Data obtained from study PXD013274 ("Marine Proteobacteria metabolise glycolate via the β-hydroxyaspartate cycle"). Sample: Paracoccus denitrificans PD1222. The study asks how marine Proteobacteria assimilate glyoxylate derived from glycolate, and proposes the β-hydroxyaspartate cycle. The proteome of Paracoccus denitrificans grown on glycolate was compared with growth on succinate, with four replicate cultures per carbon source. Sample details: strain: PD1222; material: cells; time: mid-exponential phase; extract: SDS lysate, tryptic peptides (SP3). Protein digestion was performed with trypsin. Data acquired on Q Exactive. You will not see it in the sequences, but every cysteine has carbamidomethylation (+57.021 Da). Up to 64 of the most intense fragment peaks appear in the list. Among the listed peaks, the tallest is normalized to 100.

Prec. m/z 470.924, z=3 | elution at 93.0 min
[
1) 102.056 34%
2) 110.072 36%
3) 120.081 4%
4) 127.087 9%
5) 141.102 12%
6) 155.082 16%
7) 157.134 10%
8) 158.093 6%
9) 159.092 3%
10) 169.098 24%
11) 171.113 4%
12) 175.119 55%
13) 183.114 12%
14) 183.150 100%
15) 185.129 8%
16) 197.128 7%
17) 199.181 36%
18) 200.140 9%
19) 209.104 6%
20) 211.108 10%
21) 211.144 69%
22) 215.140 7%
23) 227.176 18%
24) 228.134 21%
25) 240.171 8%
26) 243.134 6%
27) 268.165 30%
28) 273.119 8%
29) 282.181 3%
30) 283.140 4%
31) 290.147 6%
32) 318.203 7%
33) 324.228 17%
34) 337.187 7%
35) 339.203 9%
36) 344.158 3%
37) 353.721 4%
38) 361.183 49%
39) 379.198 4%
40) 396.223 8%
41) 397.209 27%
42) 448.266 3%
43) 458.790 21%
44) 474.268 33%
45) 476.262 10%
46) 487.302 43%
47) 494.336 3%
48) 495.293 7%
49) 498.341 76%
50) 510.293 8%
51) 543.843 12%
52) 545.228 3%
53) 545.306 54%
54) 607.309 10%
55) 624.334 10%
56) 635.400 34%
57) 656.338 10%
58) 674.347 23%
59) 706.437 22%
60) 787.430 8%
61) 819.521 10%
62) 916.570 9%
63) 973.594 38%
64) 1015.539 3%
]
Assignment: LNPAVEIEALADR [0.99]
Mods: none
Chemical formula: C61H103N17O21
Monoisotopic mass: 1409.7514 Da
Bond coverage: 10 of 12
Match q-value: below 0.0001
Protein match: UBA/THIF-type NAD/FAD binding protein (Pden_0037, A1AY10)
Position in protein: 89-101
Taxon: Paracoccus denitrificans
Neutral mass: 1409.750 Da
Matched peaks:
  102.056 imm. E
  158.093 y1-NH3
  175.119 y1
  200.140 a2
  211.108 b2-NH3
  228.134 b2
  268.165 internal PAV
  273.119 y2-NH3
  283.140 internal NPA
  290.147 y2
  344.158 y3-NH3
  361.183 y3
  379.198 b4-NH3
  396.223 b4
  397.209 internal PAVE
  474.268 y4
  495.293 b5
  510.293 internal PAVEI
  545.306 y5
  607.309 b6-NH3
  624.334 b6
  656.338 y6-H2O
  674.347 y6
  787.430 y7
  1015.539 y9
Likely co-fragmented peptide: PLLIGPLAHPLIR (3+), giving b2 211.144, b3 324.228, b5 494.336, y4 498.341, y5 635.400, y6 706.437, y7 819.521, y8 916.570, y9 973.594